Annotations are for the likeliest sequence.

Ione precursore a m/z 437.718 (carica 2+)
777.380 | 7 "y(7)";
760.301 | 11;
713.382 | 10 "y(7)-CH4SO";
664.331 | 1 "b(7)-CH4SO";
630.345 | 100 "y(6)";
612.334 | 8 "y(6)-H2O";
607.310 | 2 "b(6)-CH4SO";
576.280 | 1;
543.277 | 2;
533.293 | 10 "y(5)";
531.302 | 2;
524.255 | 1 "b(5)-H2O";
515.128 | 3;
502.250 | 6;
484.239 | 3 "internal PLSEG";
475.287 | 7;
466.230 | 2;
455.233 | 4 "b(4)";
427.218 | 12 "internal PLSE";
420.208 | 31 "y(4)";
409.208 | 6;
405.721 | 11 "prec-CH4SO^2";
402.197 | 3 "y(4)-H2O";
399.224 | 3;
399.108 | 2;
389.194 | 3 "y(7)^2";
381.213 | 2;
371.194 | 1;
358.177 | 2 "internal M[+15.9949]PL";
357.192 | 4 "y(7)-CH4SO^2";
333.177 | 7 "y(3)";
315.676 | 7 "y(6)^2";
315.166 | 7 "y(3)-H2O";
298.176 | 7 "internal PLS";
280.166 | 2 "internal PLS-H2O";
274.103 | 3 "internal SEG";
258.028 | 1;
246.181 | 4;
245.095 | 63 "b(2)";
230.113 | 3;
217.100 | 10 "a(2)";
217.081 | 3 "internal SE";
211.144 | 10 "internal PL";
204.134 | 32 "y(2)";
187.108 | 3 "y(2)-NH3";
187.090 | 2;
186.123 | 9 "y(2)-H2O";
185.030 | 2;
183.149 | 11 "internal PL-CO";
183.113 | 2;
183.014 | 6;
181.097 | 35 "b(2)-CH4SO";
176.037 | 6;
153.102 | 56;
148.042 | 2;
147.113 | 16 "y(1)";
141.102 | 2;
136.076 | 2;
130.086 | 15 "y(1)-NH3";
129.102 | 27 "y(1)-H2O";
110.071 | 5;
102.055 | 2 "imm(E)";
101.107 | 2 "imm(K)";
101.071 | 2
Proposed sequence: PM[+15.9949]PLSEGK
Confidence: 90%
Lower-ranked matches: -
PTMs: oxidation on M2 | Formula: C37H63N9O13S | Matched intensity: 77% | Bonds covered: 7 of 7 | From protein: Bcl-2-like protein 13 (BCL2L13, Q9BXK5) | Protein positions: 451-458 | Residues the ladder does not order: none

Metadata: Sample origin: Homo sapiens. The peptides result from digestion with trypsin. Spectra were acquired by HCD fragmentation.